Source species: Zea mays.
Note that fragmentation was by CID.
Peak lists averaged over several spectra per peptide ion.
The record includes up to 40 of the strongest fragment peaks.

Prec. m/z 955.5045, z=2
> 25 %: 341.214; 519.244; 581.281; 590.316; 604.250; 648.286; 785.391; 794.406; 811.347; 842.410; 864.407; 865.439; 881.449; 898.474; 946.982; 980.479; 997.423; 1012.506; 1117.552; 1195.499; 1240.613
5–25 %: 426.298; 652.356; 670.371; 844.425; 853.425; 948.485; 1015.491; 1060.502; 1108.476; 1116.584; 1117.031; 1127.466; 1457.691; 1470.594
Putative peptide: IINLSEDIFAGFNSTLR
Conf.: almost certain
Chemical formula: C86H136N22O27
Calculated monoisotopic mass: 1908.9945 Da
Backbone bonds with an ion: 8 of 16
Stretches of unproven order: L4-E6, G11-F12, N13-R17
Assigned peaks: b3+ at 341.214, y5+ at 590.316, b6-H2O+ at 652.356, b6+ at 670.371, b7+ at 785.391, y7+ at 794.406, y15++ at 842.410, y8+ at 865.439, b8-NH3+ at 881.449, b8+ at 898.474, precursor-NH3++ at 946.982, y9+ at 1012.506, b10+ at 1116.584, y11+ at 1240.613